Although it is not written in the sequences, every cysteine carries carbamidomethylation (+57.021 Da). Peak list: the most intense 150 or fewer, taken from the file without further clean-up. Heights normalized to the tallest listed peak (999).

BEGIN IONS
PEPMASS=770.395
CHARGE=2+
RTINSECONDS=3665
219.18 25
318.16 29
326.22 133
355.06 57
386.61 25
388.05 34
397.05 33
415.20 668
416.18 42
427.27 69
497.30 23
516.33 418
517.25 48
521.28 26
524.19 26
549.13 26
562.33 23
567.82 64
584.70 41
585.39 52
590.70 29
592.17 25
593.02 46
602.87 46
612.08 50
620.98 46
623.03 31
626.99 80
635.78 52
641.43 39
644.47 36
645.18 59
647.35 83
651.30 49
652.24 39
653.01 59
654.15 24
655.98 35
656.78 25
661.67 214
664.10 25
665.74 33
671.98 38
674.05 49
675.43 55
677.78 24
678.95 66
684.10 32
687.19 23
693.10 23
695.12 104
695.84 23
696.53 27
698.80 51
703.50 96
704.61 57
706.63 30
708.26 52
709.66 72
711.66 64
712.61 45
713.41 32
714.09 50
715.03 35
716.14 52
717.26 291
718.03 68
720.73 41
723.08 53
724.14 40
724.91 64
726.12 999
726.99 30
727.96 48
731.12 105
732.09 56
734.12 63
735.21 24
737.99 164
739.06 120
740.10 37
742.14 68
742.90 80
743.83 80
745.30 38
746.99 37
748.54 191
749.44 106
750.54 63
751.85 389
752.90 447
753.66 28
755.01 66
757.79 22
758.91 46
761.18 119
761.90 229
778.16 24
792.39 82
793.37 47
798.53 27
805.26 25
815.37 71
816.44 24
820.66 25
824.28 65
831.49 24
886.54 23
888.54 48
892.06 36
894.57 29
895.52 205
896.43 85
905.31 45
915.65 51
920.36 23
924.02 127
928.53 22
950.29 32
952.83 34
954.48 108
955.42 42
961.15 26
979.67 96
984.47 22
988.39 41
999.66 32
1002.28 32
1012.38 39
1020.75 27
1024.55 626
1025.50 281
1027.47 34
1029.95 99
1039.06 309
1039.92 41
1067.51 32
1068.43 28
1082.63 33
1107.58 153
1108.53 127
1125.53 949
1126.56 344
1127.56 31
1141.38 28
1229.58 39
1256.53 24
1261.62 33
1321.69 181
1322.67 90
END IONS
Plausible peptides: {"NAVHVNLFETPVEA": 0.99}
Mods: none
Formula: C69H106N18O22
Monoisotopic mass: 1538.7729 Da
Matched intensity: 44%
Cleavages seen: 8 of 13
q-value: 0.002
Taxon: Homo sapiens
Measured neutral mass: 1538.775 Da
Cleavage: one end was not made by the enzyme
Annotation: 726.12 -> b13++, 1125.53 -> b10+, 415.20 -> y4+, 1024.55 -> b9+, 516.33 -> y5+, 1126.56 -> b10+ isotope, 1025.50 -> b9+ isotope, 661.67 -> b12++, 895.52 -> b8+, 748.54 -> b7+, 1321.69 -> b12+, 1107.58 -> b10-H2O+, 761.18 -> p-H2O++, 749.44 -> b7+ isotope, 1322.67 -> b12+ isotope, 896.43 -> b8+ isotope, 792.39 -> y7+, 517.25 -> y5+ isotope, 793.37 -> y7+ isotope, 416.18 -> y4+ isotope, 318.16 -> y3+, 521.28 -> b5+, 219.18 -> y2+

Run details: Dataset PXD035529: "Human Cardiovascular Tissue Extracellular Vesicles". Sample conditions: organism: Homo sapiens; material: aortic valve tissue extracellular vesicles. Protein digestion was performed with trypsin. Acquisition details: instrument Orbitrap Fusion Lumos, fragmentation CID. Fragment m/z values are accurate only to about 0.5.